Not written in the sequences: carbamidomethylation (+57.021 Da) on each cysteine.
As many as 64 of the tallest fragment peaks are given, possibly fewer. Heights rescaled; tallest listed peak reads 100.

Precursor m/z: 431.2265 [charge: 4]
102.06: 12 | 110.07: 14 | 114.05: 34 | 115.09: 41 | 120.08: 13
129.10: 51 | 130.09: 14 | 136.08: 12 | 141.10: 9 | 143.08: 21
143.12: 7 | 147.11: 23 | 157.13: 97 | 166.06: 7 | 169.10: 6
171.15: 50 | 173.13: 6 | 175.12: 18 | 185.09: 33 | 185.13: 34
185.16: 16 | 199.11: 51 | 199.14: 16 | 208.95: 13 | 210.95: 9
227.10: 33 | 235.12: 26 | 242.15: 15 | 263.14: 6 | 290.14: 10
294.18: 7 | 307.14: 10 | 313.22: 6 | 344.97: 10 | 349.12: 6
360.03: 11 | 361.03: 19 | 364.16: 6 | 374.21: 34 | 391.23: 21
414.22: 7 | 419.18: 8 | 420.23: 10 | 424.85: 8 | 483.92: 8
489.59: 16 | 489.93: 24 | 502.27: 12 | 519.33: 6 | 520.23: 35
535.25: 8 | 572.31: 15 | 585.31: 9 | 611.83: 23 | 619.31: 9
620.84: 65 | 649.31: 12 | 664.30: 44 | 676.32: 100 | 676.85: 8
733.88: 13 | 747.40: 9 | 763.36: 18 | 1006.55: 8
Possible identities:
1) (ac)-AAAPEPHETEKKPFK: 0.99
Calculated mass: 1720.8784 Da | Matched intensity: 34% | Bond coverage: 10 of 14 | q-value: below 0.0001 | Source protein: Cytochrome c oxidase assembly protein COX20, mitochondrial (Cox20, Q9D7J4) | Location: 2-16 | Taxon: Mus musculus | Order not fixed by the main ion series: P4-E5, E8-K11
Explained peaks:
102.06: 12 Imm-E | 110.07: 14 Imm-H | 114.05: 34 b1 | 115.09: 41 unknown | 120.08: 13 Imm-F
129.10: 51 y1-H2O | 130.09: 14 y1-NH3 | 136.08: 12 unknown | 141.10: 9 unknown | 143.08: 21 unknown
143.12: 7 unknown | 147.11: 23 y1 | 157.13: 97 unknown | 166.06: 7 unknown | 169.10: 6 unknown
171.15: 50 unknown | 173.13: 6 unknown | 175.12: 18 unknown | 185.09: 33 b2 | 185.13: 34 unknown
185.16: 16 unknown | 199.11: 51 unknown | 199.14: 16 unknown | 208.95: 13 unknown | 210.95: 9 unknown
227.10: 33 unknown | 235.12: 26 unknown | 242.15: 15 unknown | 263.14: 6 unknown | 290.14: 10 unknown
294.18: 7 y2 | 307.14: 10 unknown | 313.22: 6 unknown | 344.97: 10 unknown | 349.12: 6 unknown
360.03: 11 unknown | 361.03: 19 unknown | 364.16: 6 internal EPH | 374.21: 34 y3-NH3 | 391.23: 21 y3
414.22: 7 y10+++ | 419.18: 8 unknown | 420.23: 10 unknown | 424.85: 8 unknown | 483.92: 8 unknown
489.59: 16 y12+++ | 489.93: 24 y12+++ isotope | 502.27: 12 unknown | 519.33: 6 y4 | 520.23: 35 unknown
535.25: 8 unknown | 572.31: 15 y9++ | 585.31: 9 unknown | 611.83: 23 y10-H2O++ | 619.31: 9 unknown
620.84: 65 y10++ | 649.31: 12 unknown | 664.30: 44 unknown | 676.32: 100 unknown | 676.85: 8 y11-NH3++
733.88: 13 y12++ | 747.40: 9 unknown | 763.36: 18 unknown | 1006.55: 8 y8

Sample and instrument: Organisms in this study: Homo sapiens and Mus musculus. The digestion used trypsin. Spectra were acquired on Q Exactive.